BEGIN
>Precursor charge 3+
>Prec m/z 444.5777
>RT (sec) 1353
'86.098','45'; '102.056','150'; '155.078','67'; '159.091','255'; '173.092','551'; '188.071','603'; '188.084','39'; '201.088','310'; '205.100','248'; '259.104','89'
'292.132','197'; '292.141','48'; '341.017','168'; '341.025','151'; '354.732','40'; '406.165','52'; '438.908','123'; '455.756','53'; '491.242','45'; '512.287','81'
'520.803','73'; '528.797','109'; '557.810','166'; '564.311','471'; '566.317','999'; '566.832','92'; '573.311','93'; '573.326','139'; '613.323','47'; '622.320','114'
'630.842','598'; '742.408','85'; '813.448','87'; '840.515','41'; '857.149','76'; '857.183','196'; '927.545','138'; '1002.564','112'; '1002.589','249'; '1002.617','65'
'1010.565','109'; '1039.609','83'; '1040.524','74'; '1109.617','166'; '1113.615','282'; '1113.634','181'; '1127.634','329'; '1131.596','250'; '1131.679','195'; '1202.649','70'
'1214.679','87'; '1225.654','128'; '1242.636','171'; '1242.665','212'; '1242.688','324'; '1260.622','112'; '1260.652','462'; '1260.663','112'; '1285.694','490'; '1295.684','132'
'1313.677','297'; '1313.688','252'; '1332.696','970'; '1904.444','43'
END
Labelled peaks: imm(L/I) 86.098, imm(E) 102.056, imm(W) 159.091, a2 173.092, b2 201.088, y1 205.100, y2 292.132, y3 406.165, b9-NH3^2 512.287, b9^2 520.803, y9-NH3^2 557.810, b10^2 564.311, y9^2 566.317, y10-NH3^2 622.320, y10^2 630.842, b7 813.448, y8 1002.589, b10-H2O 1109.617, y9-H2O 1113.615, b10 1127.634, y10-H2O 1242.665, y10 1260.663
Match: AEEARKKINSW [99%]
Mods: none
Molecular formula: C58H94N18O18
Theoretical neutral mass: 1330.6993 Da
Explained intensity: 45%
From protein: Plasminogen activator inhibitor 2 (SERPINB2, P05120)
Location: 162-172
Neutral mass: 1330.711 Da
Residues the ladder does not order: A4-K7

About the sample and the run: The sample was taken from Homo sapiens. No protease was used to prepare these peptides. Data were collected on TripleTOF 5600.